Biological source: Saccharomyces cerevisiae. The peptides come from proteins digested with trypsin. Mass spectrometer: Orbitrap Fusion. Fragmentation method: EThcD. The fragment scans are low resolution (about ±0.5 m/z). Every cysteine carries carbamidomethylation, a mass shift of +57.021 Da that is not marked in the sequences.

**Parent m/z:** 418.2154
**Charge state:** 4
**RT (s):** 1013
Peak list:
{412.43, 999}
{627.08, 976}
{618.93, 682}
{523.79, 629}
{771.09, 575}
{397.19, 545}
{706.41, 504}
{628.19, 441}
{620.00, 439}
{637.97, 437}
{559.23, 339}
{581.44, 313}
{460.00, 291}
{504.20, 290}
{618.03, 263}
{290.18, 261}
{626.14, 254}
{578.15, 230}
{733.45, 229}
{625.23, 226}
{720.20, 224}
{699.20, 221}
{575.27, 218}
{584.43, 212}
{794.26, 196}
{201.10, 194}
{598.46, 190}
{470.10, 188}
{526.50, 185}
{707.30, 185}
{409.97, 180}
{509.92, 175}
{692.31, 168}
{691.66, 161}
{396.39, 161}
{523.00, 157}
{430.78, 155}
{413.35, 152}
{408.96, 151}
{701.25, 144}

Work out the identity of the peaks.
523.79 c10²⁺, 771.09 c14²⁺, 397.19 z3, 706.41 c13²⁺, 637.97 c12²⁺, 581.44 c11²⁺, 504.20 c5, 290.18 c3, 625.23 z5, 699.20 y12²⁺, 584.43 z10²⁺, 470.10 z8²⁺ or b5-NH3, 430.78 c8²⁺

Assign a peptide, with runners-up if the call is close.
SKGDVDIKGEDLHEK
Probability correct: 0.99

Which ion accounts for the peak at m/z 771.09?
Peak m/z 771.09 -> c14²⁺: the first 14 residues (SKGDVDIKGEDLHE), charge 2+.

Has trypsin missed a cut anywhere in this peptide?
2, namely after K2 and K8.

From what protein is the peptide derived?
Mediator of RNA polymerase II transcription subunit 5 (NUT1, P53114), residues 997 to 1011.

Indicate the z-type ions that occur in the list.
z3, z5 and z10.